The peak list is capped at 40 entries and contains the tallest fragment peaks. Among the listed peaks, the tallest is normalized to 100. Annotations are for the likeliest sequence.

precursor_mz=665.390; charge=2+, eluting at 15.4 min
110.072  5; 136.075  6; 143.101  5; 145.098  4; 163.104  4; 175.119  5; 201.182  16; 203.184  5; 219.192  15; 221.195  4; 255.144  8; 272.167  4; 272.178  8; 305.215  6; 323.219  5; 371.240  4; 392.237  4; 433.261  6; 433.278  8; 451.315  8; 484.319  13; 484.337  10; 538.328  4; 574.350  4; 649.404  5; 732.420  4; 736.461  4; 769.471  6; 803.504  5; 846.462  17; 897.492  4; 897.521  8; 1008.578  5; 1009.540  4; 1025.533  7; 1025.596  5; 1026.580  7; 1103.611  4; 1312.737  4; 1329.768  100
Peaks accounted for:
y_1: 175.119
y_2-NH3: 255.144
y_2: 272.167
intact tag: 305.215
y_3: 371.240
b_1: 433.278
y_4: 484.319
y_7: 769.471
b_5: 846.462
y_8: 897.521
Peptide call: [iTRAQ8plex]-QQGLDIVPR
Certainty: 99%
Also possible: none
Modifications: an iTRAQ 8-plex tag on the N-terminus
Calculated monoisotopic mass: 1328.7719 Da
Backbone bonds with an ion: 6 of 8
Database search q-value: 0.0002
Order taken from the database: G3-D5

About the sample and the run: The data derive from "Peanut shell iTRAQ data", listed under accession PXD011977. Sample: Arachis hypogaea. The sample: run type: fraction series; material: shell; extract: high-pH reversed-phase peptide fraction; itraq channels: mixed treatment conditions. The proteins underwent trypsin digestion. The data come from TripleTOF 5600.